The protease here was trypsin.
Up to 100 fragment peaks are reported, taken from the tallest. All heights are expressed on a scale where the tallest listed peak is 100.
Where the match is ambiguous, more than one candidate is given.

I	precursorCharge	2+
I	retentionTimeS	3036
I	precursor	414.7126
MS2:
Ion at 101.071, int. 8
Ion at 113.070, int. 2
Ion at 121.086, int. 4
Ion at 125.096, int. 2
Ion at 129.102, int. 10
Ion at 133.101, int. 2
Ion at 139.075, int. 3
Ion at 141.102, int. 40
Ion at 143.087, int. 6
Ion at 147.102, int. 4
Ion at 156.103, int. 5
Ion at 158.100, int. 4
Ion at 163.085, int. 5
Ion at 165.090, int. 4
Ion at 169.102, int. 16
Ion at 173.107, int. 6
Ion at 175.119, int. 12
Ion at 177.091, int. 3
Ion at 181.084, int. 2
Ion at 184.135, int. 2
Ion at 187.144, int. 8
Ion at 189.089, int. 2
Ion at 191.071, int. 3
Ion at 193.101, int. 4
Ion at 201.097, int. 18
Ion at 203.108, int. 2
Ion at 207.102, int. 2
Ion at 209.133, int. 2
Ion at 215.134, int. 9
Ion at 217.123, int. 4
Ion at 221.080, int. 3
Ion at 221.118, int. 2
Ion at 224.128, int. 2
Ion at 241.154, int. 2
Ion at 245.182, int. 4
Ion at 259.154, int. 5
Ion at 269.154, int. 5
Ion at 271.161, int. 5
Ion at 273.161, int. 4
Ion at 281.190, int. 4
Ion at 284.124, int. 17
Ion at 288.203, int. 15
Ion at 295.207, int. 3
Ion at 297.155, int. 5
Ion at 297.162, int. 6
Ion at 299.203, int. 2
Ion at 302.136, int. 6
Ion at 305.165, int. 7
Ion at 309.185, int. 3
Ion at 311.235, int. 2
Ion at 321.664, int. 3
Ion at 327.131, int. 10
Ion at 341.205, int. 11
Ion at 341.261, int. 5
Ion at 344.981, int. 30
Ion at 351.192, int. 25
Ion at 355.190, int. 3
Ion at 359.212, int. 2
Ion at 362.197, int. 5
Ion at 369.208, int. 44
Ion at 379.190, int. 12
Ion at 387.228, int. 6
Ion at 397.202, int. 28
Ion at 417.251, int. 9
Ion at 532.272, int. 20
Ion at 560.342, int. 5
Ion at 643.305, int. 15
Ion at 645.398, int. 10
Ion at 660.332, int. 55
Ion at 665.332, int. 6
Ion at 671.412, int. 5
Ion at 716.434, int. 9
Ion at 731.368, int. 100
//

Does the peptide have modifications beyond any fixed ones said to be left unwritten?
No, there is none to report.

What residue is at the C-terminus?
Arginine (R).

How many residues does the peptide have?
7 amino acid residues.

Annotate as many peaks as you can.
ion	m/z
y6	731.368
y5	660.332
a2	141.102
y4	532.272
y2	288.203
y5-NH3	643.305
y1	175.119
immonium Q	101.071
b3	297.155
y5-H2O^2	321.664

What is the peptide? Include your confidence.
1. PAQDELR | 99%

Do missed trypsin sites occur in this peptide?
Zero.

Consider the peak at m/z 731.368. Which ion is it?
Ion y6 is the peak at m/z 731.368: the last 6 residues (AQDELR), charge 1+.

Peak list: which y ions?
y1, y2, y4, y5 and y6.

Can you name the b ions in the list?
b3.